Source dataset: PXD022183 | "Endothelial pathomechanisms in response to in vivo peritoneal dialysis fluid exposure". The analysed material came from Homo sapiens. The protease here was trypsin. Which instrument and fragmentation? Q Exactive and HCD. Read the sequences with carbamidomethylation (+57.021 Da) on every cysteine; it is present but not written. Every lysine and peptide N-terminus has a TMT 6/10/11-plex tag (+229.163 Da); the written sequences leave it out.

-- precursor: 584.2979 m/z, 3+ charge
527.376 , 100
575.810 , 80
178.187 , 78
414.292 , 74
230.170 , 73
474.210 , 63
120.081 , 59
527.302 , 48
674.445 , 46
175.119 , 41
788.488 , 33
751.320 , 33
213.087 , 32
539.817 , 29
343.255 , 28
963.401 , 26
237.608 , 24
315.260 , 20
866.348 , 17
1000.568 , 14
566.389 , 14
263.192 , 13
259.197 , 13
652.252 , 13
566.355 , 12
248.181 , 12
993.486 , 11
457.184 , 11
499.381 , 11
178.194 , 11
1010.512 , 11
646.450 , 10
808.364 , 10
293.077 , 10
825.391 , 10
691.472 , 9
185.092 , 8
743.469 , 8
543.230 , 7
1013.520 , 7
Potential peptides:
- LALFNPDVCW[Oxidation]DR [likely, 75%]
Observed mass: 1749.872 Da
Marked peaks:
- F immonium, 120.081
- y1, 175.119
- PD-CO internal, 185.092
- PD internal, 213.087
- tag ion, 230.170
- y3-H2O++, 237.608
- a1, 315.260
- b1, 343.255
- b2, 414.292
- y3-H2O, 474.210
- a3, 499.381
- b3, 527.376
- a4, 646.450
- y4, 652.252
- b4, 674.445
- y5, 751.320
- b5, 788.488
- y6, 866.348
- y7, 963.401
- b7, 1000.568